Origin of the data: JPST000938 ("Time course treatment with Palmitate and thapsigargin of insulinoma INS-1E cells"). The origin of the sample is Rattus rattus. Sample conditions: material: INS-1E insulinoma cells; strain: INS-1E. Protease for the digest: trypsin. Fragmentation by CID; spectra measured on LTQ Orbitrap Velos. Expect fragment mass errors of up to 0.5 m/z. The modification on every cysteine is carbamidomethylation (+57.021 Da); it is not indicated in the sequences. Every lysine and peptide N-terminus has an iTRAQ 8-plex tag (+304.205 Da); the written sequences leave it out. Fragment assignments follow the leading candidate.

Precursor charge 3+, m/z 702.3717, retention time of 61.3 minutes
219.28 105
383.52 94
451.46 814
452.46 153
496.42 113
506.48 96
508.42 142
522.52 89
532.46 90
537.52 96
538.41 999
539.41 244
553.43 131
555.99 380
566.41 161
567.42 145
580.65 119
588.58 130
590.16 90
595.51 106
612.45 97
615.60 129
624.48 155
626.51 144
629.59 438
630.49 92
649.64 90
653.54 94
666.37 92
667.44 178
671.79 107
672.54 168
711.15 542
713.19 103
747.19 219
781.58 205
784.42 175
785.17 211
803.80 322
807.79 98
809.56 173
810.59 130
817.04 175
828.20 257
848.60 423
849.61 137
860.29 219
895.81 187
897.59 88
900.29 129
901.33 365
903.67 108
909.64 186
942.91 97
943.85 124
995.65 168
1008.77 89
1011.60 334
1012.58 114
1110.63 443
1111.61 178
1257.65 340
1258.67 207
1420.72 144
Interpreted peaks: 451.46: y1 | 538.41: y2 | 848.60: y4 | 995.65: y5 | 809.56: b4 | 1011.60: b6 | 506.48: b6++ | 1110.63: b7 | 555.99: b7++ | 1257.65: b8 | 629.59: b8++ | 1420.72: b9 | 711.15: b9++ | 784.42: b10++ | 828.20: b11++ | 781.58: a4 | 452.46: y1 isotope | 849.61: y4 isotope | 1012.58: b6 isotope | 1111.61: b7 isotope | 1258.67: b8 isotope
Peptide: DFELSDVFYFSK
Estimated confidence: 0.99
Runners-up: none
Modifications: only the fixed ones
Elemental formula: C86[13C]14H145N19[15N]2O28
Monoisotopic mass: 2104.0978 Da
Matched intensity: 53%
Cleavages seen: 7 of 11
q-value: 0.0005